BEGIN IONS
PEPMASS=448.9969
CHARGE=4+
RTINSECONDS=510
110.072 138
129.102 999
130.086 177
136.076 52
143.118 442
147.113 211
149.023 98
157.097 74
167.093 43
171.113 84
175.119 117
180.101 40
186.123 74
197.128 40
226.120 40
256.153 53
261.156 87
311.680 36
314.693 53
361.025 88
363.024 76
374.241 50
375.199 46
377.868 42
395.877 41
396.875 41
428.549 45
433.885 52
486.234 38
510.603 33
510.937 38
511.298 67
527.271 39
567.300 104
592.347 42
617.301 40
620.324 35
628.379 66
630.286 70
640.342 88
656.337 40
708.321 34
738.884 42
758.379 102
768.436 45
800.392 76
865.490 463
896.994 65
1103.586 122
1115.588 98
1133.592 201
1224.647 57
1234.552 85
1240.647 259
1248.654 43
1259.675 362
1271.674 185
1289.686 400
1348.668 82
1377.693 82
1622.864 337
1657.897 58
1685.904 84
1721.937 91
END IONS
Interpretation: AVAREESGKPGAH(+57.02)VTVK
Confidence in the match: very weak, 35%
Fragment matches: y1 = 147.113 | y7 = 768.436 | y8 = 865.490 | y15 = 1622.864 | y16 = 1721.937 | b2 = 171.113 | b6 = 656.337 | b8 = 800.392 | y1-18 = 129.102 | y1-17 = 130.086 | a2 = 143.118 | parent^2 = 896.994 | int(PGA) = 226.120 | int(AREE) = 486.234 | H immonium = 110.072

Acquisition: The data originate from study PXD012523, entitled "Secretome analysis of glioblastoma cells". Source organism: Homo sapiens. Sample details: strain: LN308 glioblastoma cell line; material: conditioned medium (secretome); medium: serum-free DMEM; extract: ethanol-precipitated proteins, tryptic digest. The protease used was trypsin. Mass spectrometer used: Q Exactive.